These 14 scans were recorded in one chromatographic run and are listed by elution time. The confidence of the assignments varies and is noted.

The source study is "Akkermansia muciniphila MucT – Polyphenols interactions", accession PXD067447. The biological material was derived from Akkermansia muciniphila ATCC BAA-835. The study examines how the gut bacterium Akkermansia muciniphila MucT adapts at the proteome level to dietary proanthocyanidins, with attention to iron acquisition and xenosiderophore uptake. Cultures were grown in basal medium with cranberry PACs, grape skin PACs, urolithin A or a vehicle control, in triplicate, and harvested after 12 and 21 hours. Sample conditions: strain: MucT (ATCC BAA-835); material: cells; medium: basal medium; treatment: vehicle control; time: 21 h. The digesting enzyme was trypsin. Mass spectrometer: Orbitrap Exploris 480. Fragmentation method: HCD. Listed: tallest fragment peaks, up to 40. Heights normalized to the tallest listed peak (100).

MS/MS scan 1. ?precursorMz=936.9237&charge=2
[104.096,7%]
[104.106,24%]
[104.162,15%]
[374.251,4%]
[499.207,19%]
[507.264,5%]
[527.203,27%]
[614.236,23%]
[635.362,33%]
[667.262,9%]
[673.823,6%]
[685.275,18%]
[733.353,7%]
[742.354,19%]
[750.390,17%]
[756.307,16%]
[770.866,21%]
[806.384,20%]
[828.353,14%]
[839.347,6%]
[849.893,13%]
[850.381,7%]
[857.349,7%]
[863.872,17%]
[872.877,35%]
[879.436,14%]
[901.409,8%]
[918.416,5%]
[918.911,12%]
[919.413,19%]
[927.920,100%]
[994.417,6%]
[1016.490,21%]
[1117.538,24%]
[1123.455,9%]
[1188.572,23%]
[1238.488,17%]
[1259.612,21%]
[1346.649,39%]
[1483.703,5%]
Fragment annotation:
  927.920 precursor-18^2+
  1346.649 y12
  635.362 y5
  527.203 b5
  1117.538 y9
  1188.572 y10
  614.236 b6
  1016.490 y8
  1259.612 y11
  770.866 y14^2+
  806.384 y15^2+
  499.207 a5
  742.354 y13^2+
  685.275 b7
  1238.488 b12
  863.872 b16^2+
  750.390 y6
  756.307 b8
  879.436 y7
  828.353 b15^2+
  849.893 y16^2+
  1123.455 b11
  667.262 b7-18
  857.349 b9
  994.417 b10
  839.347 b9-18
  673.823 y12^2+
  1483.703 y13
  374.251 y3
Sequence: C[Propionamide]SAGHSAATHEDFNRAK - probable
Modifications: propionamide on C1

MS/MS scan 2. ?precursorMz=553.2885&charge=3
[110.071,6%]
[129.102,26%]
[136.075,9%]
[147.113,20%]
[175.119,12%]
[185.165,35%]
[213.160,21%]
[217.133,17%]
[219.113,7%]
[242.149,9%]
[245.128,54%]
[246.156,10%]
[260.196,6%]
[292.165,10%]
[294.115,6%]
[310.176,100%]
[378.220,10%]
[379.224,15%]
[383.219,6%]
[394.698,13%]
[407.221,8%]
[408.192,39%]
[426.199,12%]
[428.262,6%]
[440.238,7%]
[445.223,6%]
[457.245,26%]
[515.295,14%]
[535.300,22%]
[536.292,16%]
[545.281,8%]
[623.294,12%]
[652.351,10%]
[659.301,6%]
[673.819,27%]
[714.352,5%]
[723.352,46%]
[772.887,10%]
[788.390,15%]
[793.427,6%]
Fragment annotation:
  723.352 y12^2+
  185.165 a2
  673.819 y11^2+
  129.102 y1-18
  213.160 b2
  147.113 y1
  515.295 y4
  623.294 y10^2+
  772.887 y13^2+
  652.351 y5
  110.071 H immonium
  714.352 y12-18^2+
Sequence: IVVTSC[Propionamide]M[Oxidation]GKHPDRK - likely

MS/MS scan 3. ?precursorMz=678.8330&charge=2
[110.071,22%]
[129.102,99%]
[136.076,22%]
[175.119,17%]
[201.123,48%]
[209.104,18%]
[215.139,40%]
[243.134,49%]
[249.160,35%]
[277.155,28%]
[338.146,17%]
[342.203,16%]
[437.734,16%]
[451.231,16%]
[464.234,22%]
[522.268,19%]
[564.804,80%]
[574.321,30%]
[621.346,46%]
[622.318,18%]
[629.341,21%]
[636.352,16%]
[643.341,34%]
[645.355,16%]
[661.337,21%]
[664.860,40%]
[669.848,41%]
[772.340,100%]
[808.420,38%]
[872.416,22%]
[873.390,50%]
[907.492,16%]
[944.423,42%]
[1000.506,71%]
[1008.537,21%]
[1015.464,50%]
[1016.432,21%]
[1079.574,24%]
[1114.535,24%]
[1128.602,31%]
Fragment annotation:
  772.340 y7
  1015.464 y10
  873.390 y8
  243.134 b2
  944.423 y9
  215.139 a2
  1114.535 y11
  175.119 y1
  338.146 y6^2+
  342.203 b3
Sequence: EIVAATPC[Propionamide]GPDGR - likely

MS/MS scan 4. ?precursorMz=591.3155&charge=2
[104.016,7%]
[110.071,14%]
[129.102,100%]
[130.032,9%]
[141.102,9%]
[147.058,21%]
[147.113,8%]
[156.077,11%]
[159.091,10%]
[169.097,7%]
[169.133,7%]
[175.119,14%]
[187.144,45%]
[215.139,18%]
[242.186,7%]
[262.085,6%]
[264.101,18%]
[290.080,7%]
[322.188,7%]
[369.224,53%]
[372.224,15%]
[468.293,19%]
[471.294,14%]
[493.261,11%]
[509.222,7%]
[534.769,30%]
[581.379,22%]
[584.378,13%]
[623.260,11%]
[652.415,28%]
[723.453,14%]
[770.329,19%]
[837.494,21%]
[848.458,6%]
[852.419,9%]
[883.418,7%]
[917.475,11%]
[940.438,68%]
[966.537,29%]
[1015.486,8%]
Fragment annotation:
  129.102 y1-18
  940.438 y8
  534.769 y9^2+
  770.329 y6
  623.260 y5
  147.113 y1
  509.222 y4
  242.186 b2
  883.418 y7
Sequence: LKGLFNGC[Propionamide]MK - likely

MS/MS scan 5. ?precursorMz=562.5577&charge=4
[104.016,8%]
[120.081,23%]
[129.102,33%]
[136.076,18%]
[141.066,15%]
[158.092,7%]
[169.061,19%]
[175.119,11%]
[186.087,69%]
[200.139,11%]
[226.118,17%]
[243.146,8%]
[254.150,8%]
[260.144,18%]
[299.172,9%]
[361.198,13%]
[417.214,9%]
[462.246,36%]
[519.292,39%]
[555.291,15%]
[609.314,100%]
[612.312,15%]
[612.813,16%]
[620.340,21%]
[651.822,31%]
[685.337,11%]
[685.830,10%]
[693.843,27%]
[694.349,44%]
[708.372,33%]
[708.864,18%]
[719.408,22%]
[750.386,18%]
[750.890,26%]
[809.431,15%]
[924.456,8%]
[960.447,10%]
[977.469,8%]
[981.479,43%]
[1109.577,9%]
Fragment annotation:
  519.292 y4
  129.102 y1-18
  651.822 b11^2+
  120.081 F immonium
  719.408 y6
  620.340 y5
  260.144 a2
  299.172 QGI internal
Sequence: C[Propionamide]IDKTKEQGIDLIVTPQFK - unlikely

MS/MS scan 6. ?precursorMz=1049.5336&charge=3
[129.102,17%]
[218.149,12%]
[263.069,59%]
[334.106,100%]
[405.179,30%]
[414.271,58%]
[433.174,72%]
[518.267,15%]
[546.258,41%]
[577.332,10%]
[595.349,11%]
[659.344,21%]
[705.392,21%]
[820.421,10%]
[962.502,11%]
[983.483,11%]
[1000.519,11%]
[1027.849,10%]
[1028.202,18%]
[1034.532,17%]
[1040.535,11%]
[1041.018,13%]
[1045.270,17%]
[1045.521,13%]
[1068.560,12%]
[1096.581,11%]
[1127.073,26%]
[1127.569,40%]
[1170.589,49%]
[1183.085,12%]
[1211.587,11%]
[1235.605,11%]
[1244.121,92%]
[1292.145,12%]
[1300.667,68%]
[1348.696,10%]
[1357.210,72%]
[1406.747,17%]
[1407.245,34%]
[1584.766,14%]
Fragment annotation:
  334.106 b3
  1244.121 y23^2+
  433.174 b4
  1357.210 y25^2+
  1300.667 y24^2+
  263.069 b2
  414.271 y4
  1170.589 y22^2+
  546.258 b5
  1127.569 y21^2+ 13C
  1407.245 y26^2+ 13C
  405.179 a4
  1127.073 y21^2+
  659.344 b6
  705.392 y6
  1034.532 y19^2+
  1406.747 y26^2+
  129.102 y1-18
  518.267 a5
  1584.766 y14
  1292.145 y24-17^2+
  218.149 y2
  1235.605 y23-17^2+
  983.483 y8
  1211.587 y10
  1096.581 y9
  595.349 b6-64
  820.421 y7
  1348.696 y25-17^2+
  577.332 y5
Sequence: M[Oxidation]DAVLLFSGQGAQKVGMGKDLYDQYPVAK selected as M+1 - confident
Modifications: oxidation on M1

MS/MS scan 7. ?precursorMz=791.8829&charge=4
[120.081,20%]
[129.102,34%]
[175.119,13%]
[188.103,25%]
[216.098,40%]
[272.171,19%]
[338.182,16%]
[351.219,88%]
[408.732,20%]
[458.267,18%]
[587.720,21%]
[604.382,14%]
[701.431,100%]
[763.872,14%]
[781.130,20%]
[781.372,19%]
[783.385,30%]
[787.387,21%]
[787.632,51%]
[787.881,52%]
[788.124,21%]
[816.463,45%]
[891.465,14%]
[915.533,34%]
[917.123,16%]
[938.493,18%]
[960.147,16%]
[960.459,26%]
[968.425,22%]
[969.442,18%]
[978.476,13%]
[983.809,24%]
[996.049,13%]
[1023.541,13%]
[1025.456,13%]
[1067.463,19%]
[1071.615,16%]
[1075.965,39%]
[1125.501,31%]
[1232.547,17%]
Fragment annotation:
  701.431 y6
  351.219 y6^2+
  787.881 precursor-17^4+ 13C
  787.632 precursor-17^4+
  816.463 y7
  216.098 b2
  1075.965 b20^2+
  915.533 y8
  1125.501 b21^2+
  188.103 a2
  983.809 y27^3+
  968.425 b17^2+
  787.387 precursor-18^4+
  408.732 y7^2+
  1067.463 b20-17^2+
  458.267 y8^2+
  1232.547 b23^2+
  960.147 y26^3+
  917.123 y25^3+
  1071.615 y10
  604.382 y5
  175.119 y1
  996.049 y18^2+
Sequence: NTAEGYNVATDKYEDLLSAGVVDPTKVTR plus a calcium ion in place of two protons (+37.947 Da), site not determined - possible

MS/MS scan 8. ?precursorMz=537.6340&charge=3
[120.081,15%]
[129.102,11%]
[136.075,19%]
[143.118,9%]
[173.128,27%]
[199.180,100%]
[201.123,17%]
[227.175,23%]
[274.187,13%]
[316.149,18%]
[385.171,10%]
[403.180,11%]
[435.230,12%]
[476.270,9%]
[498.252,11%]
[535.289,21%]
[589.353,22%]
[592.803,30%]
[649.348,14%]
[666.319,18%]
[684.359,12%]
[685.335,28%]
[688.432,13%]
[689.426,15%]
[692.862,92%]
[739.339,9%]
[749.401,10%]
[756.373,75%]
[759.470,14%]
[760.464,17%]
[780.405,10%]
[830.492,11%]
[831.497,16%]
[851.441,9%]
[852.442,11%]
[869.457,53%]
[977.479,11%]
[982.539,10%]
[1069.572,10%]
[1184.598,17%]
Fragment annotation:
  199.180 a2
  692.862 y13^2+
  756.373 y7
  869.457 y8
  592.803 y11^2+
  685.335 y6
  173.128 IS-28 internal
  227.175 b2
  535.289 y10^2+
  316.149 SLD internal
  201.123 IS internal
  1184.598 y11
  649.348 y12^2+
  435.230 y8^2+
  403.180 SLDS internal
  1069.572 y10
  982.539 y9
  749.401 y14^2+
  739.339 y7-17
Sequence: LISLDSLLANNKN[Ammonia-loss]GR - unlikely; LISLDSLLAN[Ammonia-loss]NKNGR - unlikely; LISLDSLLANN[Ammonia-loss]KNGR - unlikely
Positional isomers that this scan does not fully resolve.

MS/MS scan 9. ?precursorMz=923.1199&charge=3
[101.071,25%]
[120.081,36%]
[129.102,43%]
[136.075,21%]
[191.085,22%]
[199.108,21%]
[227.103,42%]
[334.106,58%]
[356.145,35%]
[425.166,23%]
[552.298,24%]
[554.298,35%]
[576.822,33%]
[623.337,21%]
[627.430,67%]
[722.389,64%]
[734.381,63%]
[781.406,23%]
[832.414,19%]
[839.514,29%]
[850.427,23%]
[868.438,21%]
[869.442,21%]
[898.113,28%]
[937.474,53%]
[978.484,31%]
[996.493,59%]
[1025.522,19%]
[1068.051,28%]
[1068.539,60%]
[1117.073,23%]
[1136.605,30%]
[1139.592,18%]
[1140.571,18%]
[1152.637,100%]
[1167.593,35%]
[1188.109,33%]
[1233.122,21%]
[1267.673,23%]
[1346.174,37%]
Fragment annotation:
  722.389 y6
  334.106 b3
  129.102 y1-18
  120.081 F immonium
  554.298 y4
  1167.593 y21^2+
  1117.073 y20^2+
  191.085 a2
  136.075 Y immonium
Sequence: SMDVTGYSTKIAGEVKDFDPAPYFK selected as M+1 - possible

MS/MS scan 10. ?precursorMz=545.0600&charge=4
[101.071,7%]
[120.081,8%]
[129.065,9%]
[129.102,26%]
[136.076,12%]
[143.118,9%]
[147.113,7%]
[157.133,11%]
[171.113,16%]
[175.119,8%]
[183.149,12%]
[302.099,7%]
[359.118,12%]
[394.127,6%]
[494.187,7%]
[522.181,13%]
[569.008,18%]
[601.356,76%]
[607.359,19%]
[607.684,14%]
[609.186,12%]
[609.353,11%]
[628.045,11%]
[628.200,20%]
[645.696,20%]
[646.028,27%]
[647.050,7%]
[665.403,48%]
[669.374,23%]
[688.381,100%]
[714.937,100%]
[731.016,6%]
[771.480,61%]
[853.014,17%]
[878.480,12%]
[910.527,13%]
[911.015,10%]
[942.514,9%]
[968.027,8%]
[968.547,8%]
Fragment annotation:
  688.381 y18^3+
  714.937 y12^2+
  771.480 y13^2+
  665.403 y11^2+
  646.028 y16^3+ 13C
  669.374 y17^3+
  645.696 y16^3+
  607.359 y15^3+
  569.008 y14^3+
  853.014 y14^2+
  171.113 b2
  910.527 y15^2+
  359.118 GADD internal
  136.076 Y immonium
  143.118 a2
  129.065 GA internal
  968.027 y16^2+
  175.119 y1
  120.081 F immonium
  302.099 ADD internal
  101.071 GA-28 internal
  394.127 DDY internal
Sequence: LGADDYIVKPFSIRELLAR selected as M+1 - probable
Modifications: none

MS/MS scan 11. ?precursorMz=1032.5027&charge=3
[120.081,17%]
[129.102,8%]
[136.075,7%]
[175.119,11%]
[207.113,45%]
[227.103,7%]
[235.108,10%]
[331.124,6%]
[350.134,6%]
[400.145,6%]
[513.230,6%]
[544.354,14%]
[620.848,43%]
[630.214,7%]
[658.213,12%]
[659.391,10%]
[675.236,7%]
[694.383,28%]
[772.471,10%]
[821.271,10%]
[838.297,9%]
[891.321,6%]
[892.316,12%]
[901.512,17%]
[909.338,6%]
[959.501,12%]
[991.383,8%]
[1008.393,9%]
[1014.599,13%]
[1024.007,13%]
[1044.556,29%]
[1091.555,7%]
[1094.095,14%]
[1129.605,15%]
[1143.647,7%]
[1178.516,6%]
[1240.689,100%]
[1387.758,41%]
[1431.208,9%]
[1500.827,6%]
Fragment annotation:
  1240.689 y10
  207.113 a2
  620.848 y10^2+
  1387.758 y11
  1044.556 y18^2+
  694.383 y11^2+
  901.512 y7
  120.081 F immonium
  1129.605 y20^2+
  1094.095 y19^2+
  544.354 y4
  1014.599 y8
  658.213 b7-17
  892.316 b9-17
  959.501 y16^2+
  175.119 y1
  659.391 y5
  772.471 y6
  235.108 b2
  821.271 b8-17
  838.297 b8
  1431.208 y26^2+
  1008.393 b10
  991.383 b10-17
  1143.647 y9
  675.236 b7
  227.103 PE internal
  136.075 Y immonium
  1178.516 b12
  891.321 b9-18
  909.338 b9
  350.134 b3
  331.124 SDQ internal
  1500.827 y12
Sequence: SFDGN[Ammonia-loss]GNYAVGISDQSIFPEIELDQIKR - unlikely; SFDGNGN[Ammonia-loss]YAVGISDQSIFPEIELDQIKR - unlikely
Positional isomers that this scan does not fully resolve.

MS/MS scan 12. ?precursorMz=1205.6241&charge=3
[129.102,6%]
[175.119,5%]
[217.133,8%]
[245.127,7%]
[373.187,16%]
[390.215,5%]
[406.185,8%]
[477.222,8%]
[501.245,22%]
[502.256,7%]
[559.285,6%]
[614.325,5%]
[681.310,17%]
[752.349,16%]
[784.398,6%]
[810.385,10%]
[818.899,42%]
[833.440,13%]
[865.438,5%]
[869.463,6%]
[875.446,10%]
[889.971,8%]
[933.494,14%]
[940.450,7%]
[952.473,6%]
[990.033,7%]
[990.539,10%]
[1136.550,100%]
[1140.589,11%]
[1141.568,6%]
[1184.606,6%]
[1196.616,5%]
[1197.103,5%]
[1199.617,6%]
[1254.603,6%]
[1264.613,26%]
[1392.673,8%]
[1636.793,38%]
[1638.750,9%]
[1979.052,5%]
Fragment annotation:
  1136.550 y11
  818.899 y15^2+
  1636.793 y15
  1264.613 y12
  501.245 PFQQ internal
  681.310 y6
  752.349 y7
  373.187 PFQ internal
  933.494 b19^2+
  833.440 b17^2+
  1140.589 b12
  810.385 y15-17^2+
  875.446 y16^2+
  990.539 b20^2+ 13C
  217.133 PF-28 internal
  406.185 y3
  477.222 y4
  1392.673 y13
  990.033 b20^2+
  245.127 PF internal
  952.473 y9
  1199.617 precursor-18^3+
  559.285 b6
  784.398 b9
  1254.603 b13
  865.438 y8
  1979.052 b20
  175.119 y1
Sequence: LSPFGGPGAEQVNKIVAAELPFQQPSSLAGFAGC[Propionamide]R - likely

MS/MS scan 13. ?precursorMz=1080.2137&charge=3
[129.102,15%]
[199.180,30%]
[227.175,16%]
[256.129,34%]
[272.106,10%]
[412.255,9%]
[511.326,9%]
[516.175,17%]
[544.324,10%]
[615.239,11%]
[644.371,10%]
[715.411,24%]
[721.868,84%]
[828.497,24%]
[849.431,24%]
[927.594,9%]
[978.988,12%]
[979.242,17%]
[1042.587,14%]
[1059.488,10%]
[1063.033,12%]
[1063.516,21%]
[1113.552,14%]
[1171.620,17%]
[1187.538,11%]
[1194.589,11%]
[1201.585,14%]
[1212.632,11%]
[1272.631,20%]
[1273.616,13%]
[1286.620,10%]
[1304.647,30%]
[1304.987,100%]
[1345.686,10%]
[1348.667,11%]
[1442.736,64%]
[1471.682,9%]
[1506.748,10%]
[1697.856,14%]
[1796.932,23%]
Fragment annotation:
  721.868 y13^2+
  1442.736 y13
  199.180 a2
  715.411 y7
  849.431 b15^2+
  828.497 y8
  1796.932 b16
  1171.620 y11
  516.175 PC[Propionamide]ED internal
  227.175 b2
  129.102 y1-18
  1697.856 b15
  1042.587 y10
  644.371 y6
  1345.686 y12
  272.106 PC[Propionamide] internal
  1506.748 y27^2+
  412.255 b4
  511.326 b5
Sequence: IIGQVQAIDRMIDEDVPC[Propionamide]EDVLAQLNAAK - possible

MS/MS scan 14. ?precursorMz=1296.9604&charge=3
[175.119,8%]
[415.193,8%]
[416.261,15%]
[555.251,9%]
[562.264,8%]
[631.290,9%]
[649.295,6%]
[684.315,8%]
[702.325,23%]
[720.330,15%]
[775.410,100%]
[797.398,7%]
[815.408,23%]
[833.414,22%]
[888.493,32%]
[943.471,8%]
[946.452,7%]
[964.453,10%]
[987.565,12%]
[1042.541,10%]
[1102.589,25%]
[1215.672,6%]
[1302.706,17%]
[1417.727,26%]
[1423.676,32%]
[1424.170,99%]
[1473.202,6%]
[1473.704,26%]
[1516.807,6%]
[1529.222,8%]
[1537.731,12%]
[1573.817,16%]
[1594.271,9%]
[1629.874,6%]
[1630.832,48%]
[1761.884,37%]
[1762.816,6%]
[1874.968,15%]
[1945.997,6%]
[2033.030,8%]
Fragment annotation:
  1424.170 y26^2+ 13C
  1423.676 y26^2+
  1473.704 y27^2+ 13C
  702.325 b7
  815.408 b8
  720.330 y13^2+
  1042.541 b10
  631.290 b6
  943.471 b9
  684.315 b7-18
  797.398 b8-18
  1473.202 y27^2+
Sequence: ASTLEEALQVPMAEGSTEEYIKAMCSSIGENMALRK selected as M+1 - unlikely; ASTLEEALQVPMAEGSTEEYIKAMCSSIGEN[Deamidated]MALRK - unlikely
The 1 Da shift has two readings: isotope or deamidation.